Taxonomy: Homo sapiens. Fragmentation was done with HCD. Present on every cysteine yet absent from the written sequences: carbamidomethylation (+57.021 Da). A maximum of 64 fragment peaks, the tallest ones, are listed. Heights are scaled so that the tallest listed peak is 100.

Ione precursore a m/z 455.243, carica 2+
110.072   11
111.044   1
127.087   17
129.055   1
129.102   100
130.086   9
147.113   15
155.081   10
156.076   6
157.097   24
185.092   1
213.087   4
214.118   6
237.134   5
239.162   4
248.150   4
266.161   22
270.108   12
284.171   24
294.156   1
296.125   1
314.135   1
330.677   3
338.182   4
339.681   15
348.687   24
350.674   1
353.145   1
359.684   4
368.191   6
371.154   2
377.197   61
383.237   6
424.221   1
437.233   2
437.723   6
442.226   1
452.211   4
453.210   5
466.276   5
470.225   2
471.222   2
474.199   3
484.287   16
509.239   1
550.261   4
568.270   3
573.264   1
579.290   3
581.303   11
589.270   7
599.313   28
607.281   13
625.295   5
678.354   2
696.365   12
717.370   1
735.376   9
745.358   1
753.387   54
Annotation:
mz,ion
110.072,imm H
127.087,int. GP-CO
129.102,a2
130.086,y1-NH3
147.113,y1
155.081,int. GP
157.097,b2
185.092,int. PD-CO
213.087,int. PD
214.118,b3
237.134,int. VH
266.161,y2-H2O
270.108,int. GPD
284.171,y2
296.125,int. PDT-H2O
314.135,int. PDT
338.182,int. TVH
339.681,y6-H2O^2+
348.687,y6^2+
368.191,y7-H2O^2+
371.154,int. GPDT
377.197,y7^2+
383.237,y3
453.210,int. DTVH
466.276,y4-H2O
484.287,y4
509.239,b6-H2O
550.261,int. PDTVH
581.303,y5-H2O
599.313,y5
678.354,y6-H2O
696.365,y6
735.376,y7-H2O
745.358,b8-H2O
753.387,y7
Candidate peptides: {"GVGPDTVHK": "99%"}
Mods: none
Share of listed intensity explained: 87%
Cleavages seen: 7 of 8
Protein match: Ribulose-phosphate 3-epimerase (RPE, Q96AT9)
Residues: 177-185
Organism: Homo sapiens
Stretches of unproven order: G1-V2